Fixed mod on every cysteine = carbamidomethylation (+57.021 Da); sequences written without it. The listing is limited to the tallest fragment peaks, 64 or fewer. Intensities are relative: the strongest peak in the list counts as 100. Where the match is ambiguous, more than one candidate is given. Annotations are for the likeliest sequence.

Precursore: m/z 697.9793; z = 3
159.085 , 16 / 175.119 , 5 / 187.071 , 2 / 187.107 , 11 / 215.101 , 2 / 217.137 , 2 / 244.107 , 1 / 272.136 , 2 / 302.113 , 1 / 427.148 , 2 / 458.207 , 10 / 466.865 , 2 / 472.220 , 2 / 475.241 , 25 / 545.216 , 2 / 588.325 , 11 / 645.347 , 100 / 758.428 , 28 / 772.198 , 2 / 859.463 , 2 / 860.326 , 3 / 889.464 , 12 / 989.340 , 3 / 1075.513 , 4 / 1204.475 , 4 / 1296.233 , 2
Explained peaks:
175.119	y1 +R
475.241	y3 +WN
588.325	y4 +I
645.347	y5 +G
758.428	y6 +I
889.464	y7 +M
215.101	b2 +DV
458.207	b4 +WG
272.136	y2-NH3
187.107	a2
187.071	internal EG
244.107	internal WG
302.113	internal WD
545.216	internal WGWD
Suggested sequence: DVWGWDEEGEMIGIWNR 99%
Elemental formula: C94H130N24O29S
Explained intensity: 83%
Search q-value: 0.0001
From protein: FAD/NAD(P)-binding domain-containing protein (SMACR_05687, A0A8S8ZW16)
Position in protein: 608-624
Observed mass: 2090.916 Da
Residues the ladder does not order: D1-V2, W3-G4, W5-E10, W15-N16

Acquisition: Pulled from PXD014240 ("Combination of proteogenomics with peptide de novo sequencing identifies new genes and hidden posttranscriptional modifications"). In terms of species, the sample is from Sordaria macrospora. Proteolysis: trypsin.